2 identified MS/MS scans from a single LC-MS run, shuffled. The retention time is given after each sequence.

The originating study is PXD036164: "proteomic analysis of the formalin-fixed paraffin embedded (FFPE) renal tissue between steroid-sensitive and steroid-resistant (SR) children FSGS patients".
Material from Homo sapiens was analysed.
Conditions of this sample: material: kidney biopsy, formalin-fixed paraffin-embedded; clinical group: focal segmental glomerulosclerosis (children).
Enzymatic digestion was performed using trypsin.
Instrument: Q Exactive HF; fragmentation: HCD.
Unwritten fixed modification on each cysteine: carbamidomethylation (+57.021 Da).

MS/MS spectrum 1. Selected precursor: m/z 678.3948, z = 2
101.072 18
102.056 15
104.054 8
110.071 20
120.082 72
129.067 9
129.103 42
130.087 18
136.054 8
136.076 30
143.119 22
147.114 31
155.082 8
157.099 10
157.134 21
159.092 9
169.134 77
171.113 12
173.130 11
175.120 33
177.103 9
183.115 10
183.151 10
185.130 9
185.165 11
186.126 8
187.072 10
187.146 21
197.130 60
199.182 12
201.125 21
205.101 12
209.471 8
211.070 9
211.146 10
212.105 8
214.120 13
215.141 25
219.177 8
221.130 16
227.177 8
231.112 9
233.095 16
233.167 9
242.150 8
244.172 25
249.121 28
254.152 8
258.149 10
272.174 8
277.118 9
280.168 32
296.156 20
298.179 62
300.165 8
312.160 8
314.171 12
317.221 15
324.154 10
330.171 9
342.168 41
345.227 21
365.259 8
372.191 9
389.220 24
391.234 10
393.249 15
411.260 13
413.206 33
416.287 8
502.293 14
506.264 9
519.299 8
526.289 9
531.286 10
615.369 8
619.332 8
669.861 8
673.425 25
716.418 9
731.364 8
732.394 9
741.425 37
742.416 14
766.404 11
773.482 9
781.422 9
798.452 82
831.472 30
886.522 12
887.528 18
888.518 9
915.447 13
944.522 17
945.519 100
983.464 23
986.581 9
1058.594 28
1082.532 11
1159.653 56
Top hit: PVTIFGPIADVAR
Confidence: 0.99
Peak labels: {"immonium F": 120.082, "a2": 169.134, "y1": 175.120, "b2": 197.130, "b3-H2O": 280.168, "b3": 298.179, "y3": 345.227, "b4-H2O": 393.249, "b4": 411.260, "y5": 531.286, "y7": 741.425, "y8-NH3": 781.422, "y8": 798.452, "y9": 945.519, "y10": 1058.594, "y11": 1159.653}
tR = 54.4 min

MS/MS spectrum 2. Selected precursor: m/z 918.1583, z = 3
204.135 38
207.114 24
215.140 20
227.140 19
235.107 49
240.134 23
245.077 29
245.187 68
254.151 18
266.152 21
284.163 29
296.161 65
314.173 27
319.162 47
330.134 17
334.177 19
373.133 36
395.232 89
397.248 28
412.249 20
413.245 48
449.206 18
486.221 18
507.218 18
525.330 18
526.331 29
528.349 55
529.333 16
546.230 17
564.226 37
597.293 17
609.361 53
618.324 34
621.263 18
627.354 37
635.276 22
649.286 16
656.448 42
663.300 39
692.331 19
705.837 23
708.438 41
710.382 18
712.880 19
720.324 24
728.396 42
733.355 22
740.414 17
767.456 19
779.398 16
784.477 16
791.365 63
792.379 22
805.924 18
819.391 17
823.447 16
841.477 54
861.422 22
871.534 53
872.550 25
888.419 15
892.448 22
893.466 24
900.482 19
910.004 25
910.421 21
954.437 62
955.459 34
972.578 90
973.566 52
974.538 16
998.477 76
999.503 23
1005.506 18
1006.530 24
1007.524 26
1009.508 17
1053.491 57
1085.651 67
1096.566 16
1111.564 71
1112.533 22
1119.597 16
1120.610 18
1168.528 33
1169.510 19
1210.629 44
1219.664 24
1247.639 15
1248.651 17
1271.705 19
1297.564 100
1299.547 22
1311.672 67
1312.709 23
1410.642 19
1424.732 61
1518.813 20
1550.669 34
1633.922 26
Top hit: YAVDDVQYVDEIASVLTSQKPSVLL
Confidence: 0.99
Peak labels: {"a2": 207.114, "b2": 235.107, "y2": 245.187, "int PSV-H2O": 266.152, "int PSV": 284.163, "int EIA-H2O": 296.161, "int EIA": 314.173, "int VDD": 330.134, "b3": 334.177, "int PSVL": 397.248, "b4": 449.206, "y5": 528.349, "b5-H2O": 546.230, "b5": 564.226, "b6": 663.300, "y7-NH3": 767.456, "b7": 791.365, "y16-H2O²⁺": 841.477, "y8": 871.534, "b8": 954.437, "y9": 972.578, "b9": 1053.491, "y10": 1085.651, "b10": 1168.528, "b11": 1297.564, "b12": 1410.642}
tR = 73.4 min